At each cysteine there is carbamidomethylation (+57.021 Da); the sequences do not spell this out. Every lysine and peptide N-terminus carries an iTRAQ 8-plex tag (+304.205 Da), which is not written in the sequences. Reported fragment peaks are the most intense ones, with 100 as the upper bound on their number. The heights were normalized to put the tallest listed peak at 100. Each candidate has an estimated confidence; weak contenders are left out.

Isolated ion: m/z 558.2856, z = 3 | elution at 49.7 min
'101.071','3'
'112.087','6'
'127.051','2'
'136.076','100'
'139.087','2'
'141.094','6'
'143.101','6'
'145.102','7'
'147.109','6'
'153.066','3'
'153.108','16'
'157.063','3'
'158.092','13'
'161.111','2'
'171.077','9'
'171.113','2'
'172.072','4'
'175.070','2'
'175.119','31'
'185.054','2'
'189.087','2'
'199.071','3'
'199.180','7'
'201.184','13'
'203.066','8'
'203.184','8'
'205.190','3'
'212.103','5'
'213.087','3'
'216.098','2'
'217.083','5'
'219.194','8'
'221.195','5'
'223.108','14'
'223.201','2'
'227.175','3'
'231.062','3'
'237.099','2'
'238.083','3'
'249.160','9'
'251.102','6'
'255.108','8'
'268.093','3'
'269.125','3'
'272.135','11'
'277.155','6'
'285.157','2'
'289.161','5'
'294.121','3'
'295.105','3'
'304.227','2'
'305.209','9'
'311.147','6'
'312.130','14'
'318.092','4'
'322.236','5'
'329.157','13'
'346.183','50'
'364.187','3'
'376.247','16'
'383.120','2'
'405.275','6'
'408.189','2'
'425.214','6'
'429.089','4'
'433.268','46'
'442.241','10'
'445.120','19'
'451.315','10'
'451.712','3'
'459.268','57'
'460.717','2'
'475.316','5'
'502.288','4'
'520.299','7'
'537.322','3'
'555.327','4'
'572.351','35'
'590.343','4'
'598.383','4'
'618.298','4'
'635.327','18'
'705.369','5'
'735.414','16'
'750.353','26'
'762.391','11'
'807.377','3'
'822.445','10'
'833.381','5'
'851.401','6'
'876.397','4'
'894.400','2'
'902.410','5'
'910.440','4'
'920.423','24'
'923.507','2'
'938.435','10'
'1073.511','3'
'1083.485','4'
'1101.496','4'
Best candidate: QSDDTSYLLGNR
How sure: 0.99
Other contenders: -
Modifications: only the fixed ones
Monoisotopic mass: 1671.8371 Da
Matched intensity: 70%
Bond coverage: 11 of 11
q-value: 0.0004
Protein: Hypothetical LOC298077 (Stra6l, A6IJA5)
Precursor neutral mass: 1671.835 Da
Stretches of unproven order: none
Ions assigned: 101.071 imm(Q) | 112.087 imm(R-NH3) | 136.076 imm(Y) | 158.092 y1-NH3 | 171.077 internal-TS-H2O | 171.113 internal-LG | 172.072 internal-GN | 175.070 internal-SD-CO | 175.119 y1 | 185.054 internal-SD-H2O | 189.087 internal-TS | 199.071 internal-DT-H2O | 199.180 internal-LL-CO | 203.066 internal-SD | 217.083 internal-DT | 223.108 internal-SY-CO | 227.175 internal-LL | 231.062 internal-DD | 249.160 internal-YL-CO | 251.102 internal-SY | 272.135 y2-NH3 | 277.155 internal-YL | 285.157 internal-LGN | 289.161 y2 | 305.209 cleaved tag | 318.092 internal-SDD | 329.157 y3-NH3 | 346.183 y3 | 364.187 internal-SYL | 405.275 a1 | 433.268 b1 | 442.241 y4-NH3 | 459.268 y4 | 502.288 b2-H2O | 520.299 b2 | 555.327 y5-NH3 | 572.351 y5 | 618.298 b3-NH3 | 635.327 b3 | 735.414 y6 | 750.353 b4 | 822.445 y7 | 833.381 b5-H2O | 851.401 b5 | 910.440 a6 | 920.423 b6-H2O | 938.435 b6 | 1073.511 a7 | 1083.485 b7-H2O | 1101.496 b7

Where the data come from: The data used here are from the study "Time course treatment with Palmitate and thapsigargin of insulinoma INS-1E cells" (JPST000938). In terms of species, the sample is from Rattus rattus. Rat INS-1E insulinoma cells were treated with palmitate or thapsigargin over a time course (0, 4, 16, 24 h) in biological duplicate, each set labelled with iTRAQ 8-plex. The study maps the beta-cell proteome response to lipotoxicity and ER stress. Sample conditions: material: INS-1E insulinoma cells; strain: INS-1E. Digestion of the proteins employed trypsin. Spectra from LTQ Orbitrap Velos, fragmentation method HCD.